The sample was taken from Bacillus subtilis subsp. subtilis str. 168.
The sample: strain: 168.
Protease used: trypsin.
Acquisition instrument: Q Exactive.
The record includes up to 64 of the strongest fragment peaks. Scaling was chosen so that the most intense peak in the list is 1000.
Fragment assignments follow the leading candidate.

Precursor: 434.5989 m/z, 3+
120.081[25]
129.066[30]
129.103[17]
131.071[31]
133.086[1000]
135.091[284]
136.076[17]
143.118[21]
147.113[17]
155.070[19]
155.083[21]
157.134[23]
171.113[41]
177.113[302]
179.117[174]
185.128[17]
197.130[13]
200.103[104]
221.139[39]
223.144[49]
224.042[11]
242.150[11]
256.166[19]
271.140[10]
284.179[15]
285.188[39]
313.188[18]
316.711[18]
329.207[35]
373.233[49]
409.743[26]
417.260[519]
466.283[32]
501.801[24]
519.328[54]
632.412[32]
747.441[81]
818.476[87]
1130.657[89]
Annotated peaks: y1 = 147.113 | y4 = 519.328 | y5 = 632.412 | y5++ = 316.711 | y6 = 747.441 | y8++ = 466.283 | y1-H2O = 129.103 | b3-H2O++ = 177.113 | imm F = 120.081
Top hit: IEKALDIKFPK
Match confidence: good
Runners-up: IEKLADIKFPK, speculative
The peaks leave doubt about the order of one residue pair.
PTMs: none
Explained intensity: 17%
From protein: Knr4/Smi1-like domain-containing protein (B4122_2490, A0AAP1E3M2)
Measured neutral mass: 1300.775 Da
Order not fixed by the main ion series: I1-K3, A4-L5, K8-P10